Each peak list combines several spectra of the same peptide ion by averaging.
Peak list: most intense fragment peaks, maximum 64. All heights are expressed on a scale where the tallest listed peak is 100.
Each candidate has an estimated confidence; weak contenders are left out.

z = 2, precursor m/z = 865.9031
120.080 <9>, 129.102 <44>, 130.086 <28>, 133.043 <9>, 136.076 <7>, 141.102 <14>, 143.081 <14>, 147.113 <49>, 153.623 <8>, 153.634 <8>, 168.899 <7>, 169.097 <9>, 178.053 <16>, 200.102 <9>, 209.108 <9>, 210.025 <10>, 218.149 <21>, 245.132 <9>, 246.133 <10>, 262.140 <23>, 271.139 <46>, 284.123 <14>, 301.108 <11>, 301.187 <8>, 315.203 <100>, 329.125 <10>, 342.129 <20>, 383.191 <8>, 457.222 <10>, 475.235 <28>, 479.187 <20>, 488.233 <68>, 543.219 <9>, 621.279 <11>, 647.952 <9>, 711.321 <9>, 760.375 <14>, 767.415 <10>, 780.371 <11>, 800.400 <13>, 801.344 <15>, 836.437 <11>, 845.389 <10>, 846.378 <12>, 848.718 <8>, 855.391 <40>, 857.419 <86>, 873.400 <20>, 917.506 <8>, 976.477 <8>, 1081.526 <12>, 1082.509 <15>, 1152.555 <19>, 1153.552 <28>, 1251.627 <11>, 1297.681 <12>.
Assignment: [+45.9877]-AAQYVASHPGEVC[+57.0215]PAK
Reliability: secure, 99%
Elemental formula: C74H115N21O23S2
Calculated monoisotopic mass: 1729.7916 Da
Explained intensity: 46%
Backbone bonds with an ion: 9 of 15
Protein: Alkyl hydroperoxide reductase C (ahpC, P0AE08)
Protein positions: 154-169
Protein's organism: Escherichia coli
Stretches of unproven order: A1-Y4, S7-H8, G10-V12
Explained peaks: [(129.10, "y1-H2O+"), (130.09, "y1-NH3+"), (133.04, "Imm-C(cam)"), (136.08, "Imm-Y"), (147.11, "y1+"), (218.15, "y2+"), (284.12, "internal-PGE"), (315.20, "y3+"), (329.13, "internal-C[+57.0215]PA"), (383.19, "internal-PGEV"), (457.22, "y4-H2O+"), (475.24, "y4+"), (543.22, "internal-PGEVC[+57.0215]"), (760.38, "y7+"), (857.42, "y8+"), (976.48, "y9-H2O+"), (1081.53, "y10+"), (1152.56, "y11+"), (1251.63, "y12+")]

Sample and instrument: The sample comes from Escherichia coli. Precursor fragmentation: HCD.